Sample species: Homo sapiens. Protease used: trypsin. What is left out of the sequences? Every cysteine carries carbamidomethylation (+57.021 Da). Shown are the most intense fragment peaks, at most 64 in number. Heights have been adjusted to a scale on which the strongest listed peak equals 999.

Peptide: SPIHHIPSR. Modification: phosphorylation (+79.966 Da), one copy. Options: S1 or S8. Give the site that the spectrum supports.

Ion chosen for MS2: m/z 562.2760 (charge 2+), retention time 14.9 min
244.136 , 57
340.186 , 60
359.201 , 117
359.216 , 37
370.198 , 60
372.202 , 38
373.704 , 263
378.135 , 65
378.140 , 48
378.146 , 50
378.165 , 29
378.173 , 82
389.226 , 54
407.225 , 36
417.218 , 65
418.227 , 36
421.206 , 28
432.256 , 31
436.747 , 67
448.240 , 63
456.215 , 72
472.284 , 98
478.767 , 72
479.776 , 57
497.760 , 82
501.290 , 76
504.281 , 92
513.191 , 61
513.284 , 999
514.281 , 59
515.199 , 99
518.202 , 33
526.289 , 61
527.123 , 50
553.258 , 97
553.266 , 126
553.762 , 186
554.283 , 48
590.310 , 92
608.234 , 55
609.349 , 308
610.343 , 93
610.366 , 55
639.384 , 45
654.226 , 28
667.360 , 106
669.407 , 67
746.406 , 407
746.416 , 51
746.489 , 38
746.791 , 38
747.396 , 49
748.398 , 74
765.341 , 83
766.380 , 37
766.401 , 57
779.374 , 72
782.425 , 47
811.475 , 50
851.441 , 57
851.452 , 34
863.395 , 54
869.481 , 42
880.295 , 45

The modification sits at S1, so the peptide is S(ph)PIHHIPSR. Ion(s) y(6)^2 at 373.704, y(5) at 609.349 and y(6) at 746.406: match for S1, no match for S8.

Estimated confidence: near certain, 99%
Peak assignments:
  513.284 p-H3PO4^2
  746.406 y(6)
  609.349 y(5)
  373.704 y(6)^2
  553.762 p-NH3^2
  553.266 p-H2O^2
  359.201 y(3)
  667.360 b(6)-H3PO4
  515.199 b(4)
  472.284 y(4)
  765.341 b(6)
  501.290 int IHHI
  478.767 y(8)^2
  417.218 b(4)-H3PO4
  244.136 y(2)-H2O
  378.140 b(3)
  554.283 b(5)-H3PO4
  851.452 b(8)-H3PO4